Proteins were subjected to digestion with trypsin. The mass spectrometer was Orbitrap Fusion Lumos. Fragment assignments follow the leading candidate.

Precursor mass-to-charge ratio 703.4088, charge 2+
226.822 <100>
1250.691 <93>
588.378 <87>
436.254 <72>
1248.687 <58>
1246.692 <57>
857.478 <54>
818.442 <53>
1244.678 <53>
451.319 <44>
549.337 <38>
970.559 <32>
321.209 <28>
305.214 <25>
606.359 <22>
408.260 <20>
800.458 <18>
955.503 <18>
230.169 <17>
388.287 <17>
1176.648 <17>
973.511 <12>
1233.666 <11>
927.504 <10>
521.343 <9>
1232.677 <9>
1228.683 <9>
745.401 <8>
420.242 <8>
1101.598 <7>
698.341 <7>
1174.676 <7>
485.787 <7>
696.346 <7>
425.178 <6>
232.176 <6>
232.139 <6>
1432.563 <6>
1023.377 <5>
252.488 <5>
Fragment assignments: y1 +K(+304.21) 451.319, y2 +H 588.378, y4 +PD 800.458, y5 +G 857.478, y6 +I 970.559, y6^2 485.787, b1 +(+304.21)-M 436.254, b2 +I 549.337, b3 +G 606.359, b5 +PD 818.442, b6 +H 955.503, y5-18^2 420.242, a1 408.260, a2 521.343, a6 927.504, tag ion 305.214
Best match: (+304.21)-MIGPDHK(+304.21) (prob. 0.99)
Molecular formula: C50[13C]14H106N12[15N]4O16S | Monoisotopic mass: 1404.8045 Da | Mass error: -1.0 ppm | Explained intensity: 49% | Bonds covered: 5 of 6 | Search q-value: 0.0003 | Measured neutral mass: 1404.803 Da